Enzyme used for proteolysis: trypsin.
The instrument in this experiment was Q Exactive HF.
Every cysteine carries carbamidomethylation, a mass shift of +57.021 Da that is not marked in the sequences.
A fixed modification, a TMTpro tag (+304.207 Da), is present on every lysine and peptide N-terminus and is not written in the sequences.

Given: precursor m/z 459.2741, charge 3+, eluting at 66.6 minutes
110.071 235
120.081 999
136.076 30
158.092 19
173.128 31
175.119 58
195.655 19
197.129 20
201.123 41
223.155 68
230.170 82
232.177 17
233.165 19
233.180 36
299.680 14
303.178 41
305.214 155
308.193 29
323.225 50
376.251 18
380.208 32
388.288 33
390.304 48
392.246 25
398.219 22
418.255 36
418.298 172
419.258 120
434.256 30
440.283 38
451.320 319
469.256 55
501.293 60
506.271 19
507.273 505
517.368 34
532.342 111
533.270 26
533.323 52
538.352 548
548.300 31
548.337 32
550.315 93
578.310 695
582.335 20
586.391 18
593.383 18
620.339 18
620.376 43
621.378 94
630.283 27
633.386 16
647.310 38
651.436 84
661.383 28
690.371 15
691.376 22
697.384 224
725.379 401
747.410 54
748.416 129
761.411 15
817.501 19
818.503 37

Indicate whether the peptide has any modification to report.
No modification to report.

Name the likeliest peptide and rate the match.
SDAFLSK
Est. probability: 99%

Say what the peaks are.
120.081: F immonium
173.128: internal LS-CO
201.123: internal LS
305.214: cleaved tag
392.246: b1+
451.320: y1+
507.273: b2+
538.352: y2+
550.315: a3+
578.310: b3+
651.436: y3+
697.384: a4+
725.379: b4+

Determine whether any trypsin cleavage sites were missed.
None present.

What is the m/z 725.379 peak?
The peak at m/z 725.379 is the ion b4+, which here means the first 4 residues (SDAF), charge 1+.

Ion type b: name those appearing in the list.
b1, b2, b3 and b4.

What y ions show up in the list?
y1, y2 and y3.